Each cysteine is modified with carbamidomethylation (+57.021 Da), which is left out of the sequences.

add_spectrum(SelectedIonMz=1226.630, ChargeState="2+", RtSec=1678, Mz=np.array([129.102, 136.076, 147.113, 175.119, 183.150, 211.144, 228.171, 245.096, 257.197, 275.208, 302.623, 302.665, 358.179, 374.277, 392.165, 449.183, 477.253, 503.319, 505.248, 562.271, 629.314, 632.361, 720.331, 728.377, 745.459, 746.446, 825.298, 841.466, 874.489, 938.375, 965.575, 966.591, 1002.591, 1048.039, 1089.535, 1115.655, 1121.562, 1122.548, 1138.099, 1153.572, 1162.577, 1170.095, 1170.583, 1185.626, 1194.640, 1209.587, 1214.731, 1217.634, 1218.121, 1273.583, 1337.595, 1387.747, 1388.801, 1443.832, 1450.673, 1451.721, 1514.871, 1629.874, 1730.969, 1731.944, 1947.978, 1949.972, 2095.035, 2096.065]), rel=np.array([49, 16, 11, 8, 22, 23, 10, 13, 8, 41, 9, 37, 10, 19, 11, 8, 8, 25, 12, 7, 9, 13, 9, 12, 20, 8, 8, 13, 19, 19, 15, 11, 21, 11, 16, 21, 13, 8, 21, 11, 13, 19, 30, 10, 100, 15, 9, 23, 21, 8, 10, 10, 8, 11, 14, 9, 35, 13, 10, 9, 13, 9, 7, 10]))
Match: LPM[Oxidation]FGCTDATQVLKELEEVKK
Assignment confidence: 99%
Could also be: none
Modifications: oxidation on M3 | Calculated monoisotopic mass: 2451.2389 Da | Explained intensity: 62% | Cleavages seen: 19 of 20 | Residues whose order the peaks leave open: T10-Q11
What each peak is: y1-H2O 129.102, y1 147.113, a2 183.150, b2 211.144, VK internal 228.171, PM[Oxidation] internal 245.096, y2-H2O 257.197, y2 275.208, b3 358.179, y3 374.277, PM[Oxidation]F internal 392.165, PM[Oxidation]FG internal 449.183, a4 477.253, y4 503.319, b4 505.248, b5 562.271, y5 632.361, y6 745.459, y7 874.489, b8 938.375, y8 1002.591, y18++ 1048.039, b19++ 1089.535, y9 1115.655, y19++ 1121.562, b20++ 1153.572, y20++ 1170.095, y10 1214.731, precursor-H2O++ 1217.634, precursor-NH3++ 1218.121, b12-CH4SO 1273.583, b12 1337.595, y12 1443.832, b13 1450.673, y13 1514.871, y14 1629.874, y15 1730.969, y17 1947.978, b17 1949.972, y18 2095.035

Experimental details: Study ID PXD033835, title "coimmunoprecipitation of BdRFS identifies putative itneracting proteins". Biological source: Brachypodium distachyon. Sample details: material: leaf; health: healthy; extract: co-immunoprecipitation eluate, in-gel trypsin digest. Digested with trypsin. Recorded with HCD fragmentation (instrument: Q Exactive HF).